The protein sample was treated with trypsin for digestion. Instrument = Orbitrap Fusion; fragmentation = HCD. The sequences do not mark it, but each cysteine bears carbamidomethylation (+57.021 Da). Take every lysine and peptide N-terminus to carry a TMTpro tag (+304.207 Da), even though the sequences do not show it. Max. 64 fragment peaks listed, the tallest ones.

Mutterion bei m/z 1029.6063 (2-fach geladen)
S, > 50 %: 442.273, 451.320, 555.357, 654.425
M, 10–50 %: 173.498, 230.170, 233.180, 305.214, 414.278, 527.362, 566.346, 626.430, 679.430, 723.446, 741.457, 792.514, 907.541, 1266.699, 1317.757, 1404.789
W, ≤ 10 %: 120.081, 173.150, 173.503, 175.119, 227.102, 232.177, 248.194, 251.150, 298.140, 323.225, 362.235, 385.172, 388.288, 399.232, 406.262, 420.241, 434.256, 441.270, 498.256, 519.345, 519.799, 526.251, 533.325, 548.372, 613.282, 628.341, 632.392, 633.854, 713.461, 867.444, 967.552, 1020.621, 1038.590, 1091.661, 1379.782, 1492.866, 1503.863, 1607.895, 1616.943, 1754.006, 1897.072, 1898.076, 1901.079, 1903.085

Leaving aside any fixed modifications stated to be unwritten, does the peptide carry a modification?
No modification to report.

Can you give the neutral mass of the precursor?
2057.198 Da, which is the difference m/z − 1.00728 multiplied by 2.

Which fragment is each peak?
442.273 -> b_1, 451.320 -> y_1, 555.357 -> b_2, 654.425 -> b_3, 414.278 -> a_1, 305.214 -> tag ion, 741.457 -> b_4, 566.346 -> y_2, 792.514 -> y_4, 723.446 -> b_4-H2O, 1317.757 -> y_9, 1404.789 -> y_10, 679.430 -> y_3, 527.362 -> a_2, 1266.699 -> b_9, 626.430 -> a_3, 907.541 -> y_5, 526.251 -> PEALD internal, 1091.661 -> y_7, 298.140 -> PEA internal, 967.552 -> b_6, 1607.895 -> b_12, 1503.863 -> y_11, 1038.590 -> b_7, 1020.621 -> y_6, 633.854 -> b_9++, 1616.943 -> y_12, 227.102 -> PE internal, 1379.782 -> b_10, 1492.866 -> b_11, 385.172 -> SPEA internal, 713.461 -> a_4, 519.799 -> b_7++

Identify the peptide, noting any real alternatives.
HLVSPEALDLLDK
Est. probability: 99%

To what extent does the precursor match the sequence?
Error in ppm: -1.8 (calculated m/z 1029.6082).